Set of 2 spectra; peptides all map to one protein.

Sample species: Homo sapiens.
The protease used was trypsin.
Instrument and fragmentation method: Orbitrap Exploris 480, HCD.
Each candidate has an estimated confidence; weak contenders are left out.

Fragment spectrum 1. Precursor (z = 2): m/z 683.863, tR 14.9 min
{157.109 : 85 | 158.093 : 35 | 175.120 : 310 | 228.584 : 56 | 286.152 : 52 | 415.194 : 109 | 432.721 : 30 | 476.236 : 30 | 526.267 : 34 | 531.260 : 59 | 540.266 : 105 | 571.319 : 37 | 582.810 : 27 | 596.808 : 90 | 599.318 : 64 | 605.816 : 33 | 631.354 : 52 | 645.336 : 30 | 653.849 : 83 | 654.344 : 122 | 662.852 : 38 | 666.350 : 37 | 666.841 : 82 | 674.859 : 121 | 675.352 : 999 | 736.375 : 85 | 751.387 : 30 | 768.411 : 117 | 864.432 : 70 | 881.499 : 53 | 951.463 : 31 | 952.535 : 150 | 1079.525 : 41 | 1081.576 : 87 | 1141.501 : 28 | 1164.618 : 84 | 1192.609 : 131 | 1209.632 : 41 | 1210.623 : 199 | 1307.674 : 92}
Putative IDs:
  REEAIHQSQLR	99%
Peak annotations: parent-NH3²⁺ (675.352), y1 (175.120), y10 (1210.623), y8 (952.535), b10 (1192.609), parent-H2O²⁺ (674.859), y6 (768.411), b3 (415.194), b9²⁺ (540.266), b10²⁺ (596.808), y9 (1081.576), y1-H2O (157.109), b6 (736.375), a10 (1164.618), b7 (864.432), b5 (599.318), b9-H2O²⁺ (531.260), y7 (881.499), y5 (631.354), b2 (286.152), b9 (1079.525), a5 (571.319), y1-NH3 (158.093), y10²⁺ (605.816), b8 (951.463), b8²⁺ (476.236), y6-NH3 (751.387), b7²⁺ (432.721)

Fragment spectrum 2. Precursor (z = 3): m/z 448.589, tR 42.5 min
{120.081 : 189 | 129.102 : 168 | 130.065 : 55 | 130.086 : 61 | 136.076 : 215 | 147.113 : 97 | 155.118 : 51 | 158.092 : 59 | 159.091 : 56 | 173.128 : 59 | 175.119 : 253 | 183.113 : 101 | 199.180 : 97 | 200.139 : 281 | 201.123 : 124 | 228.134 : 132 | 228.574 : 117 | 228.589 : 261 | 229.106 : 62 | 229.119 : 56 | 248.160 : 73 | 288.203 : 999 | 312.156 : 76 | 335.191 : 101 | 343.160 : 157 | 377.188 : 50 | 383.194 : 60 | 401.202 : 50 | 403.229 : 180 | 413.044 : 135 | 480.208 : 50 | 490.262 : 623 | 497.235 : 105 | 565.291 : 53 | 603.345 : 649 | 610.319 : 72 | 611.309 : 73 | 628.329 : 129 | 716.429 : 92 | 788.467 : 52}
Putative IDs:
  NIDLTAIISDLR	99%
Peak annotations: y2 (288.203), y5 (603.345), y4 (490.262), a2 (200.139), y1 (175.119), y3 (403.229), b3 (343.160), b2 (228.134), b6 (628.329), int. IS (201.123), int. IS-H2O (183.113), y6 (716.429), b6-NH3 (611.309), b6-H2O (610.319), int. IS-CO (173.128), y1-NH3 (158.092), int. ID (229.119), int. DLTA (401.202)

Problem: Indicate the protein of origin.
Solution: Outer dense fiber protein 2 (ODF2, Q5BJF6).

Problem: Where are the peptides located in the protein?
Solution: NIDLTAIISDLR (624-635), REEAIHQSQLR (690-700).

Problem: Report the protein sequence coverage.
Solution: The covered part amounts to 23 of 829 residues (3%).